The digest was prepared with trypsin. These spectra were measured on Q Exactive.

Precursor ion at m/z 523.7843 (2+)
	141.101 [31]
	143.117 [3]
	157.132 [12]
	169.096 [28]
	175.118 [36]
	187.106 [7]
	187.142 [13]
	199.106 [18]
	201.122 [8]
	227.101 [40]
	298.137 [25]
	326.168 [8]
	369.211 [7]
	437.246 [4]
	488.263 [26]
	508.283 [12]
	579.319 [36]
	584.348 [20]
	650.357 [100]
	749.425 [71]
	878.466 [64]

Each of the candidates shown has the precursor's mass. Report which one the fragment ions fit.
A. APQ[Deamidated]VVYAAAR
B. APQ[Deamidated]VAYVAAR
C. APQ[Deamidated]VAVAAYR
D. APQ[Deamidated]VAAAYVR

Pick D, APQ[Deamidated]VAAAYVR.

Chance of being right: 99%
Fragment assignments: 175.118 [y1] | 437.246 [y3] | 508.283 [y4] | 579.319 [y5] | 650.357 [y6] | 749.425 [y7] | 878.466 [y8] | 488.263 [y9^2] | 169.096 [b2] | 298.137 [b3] | 141.101 [a2] | 199.106 [PQ[Deamidated]-CO internal] | 227.101 [PQ[Deamidated] internal] | 326.168 [PQ[Deamidated]V internal]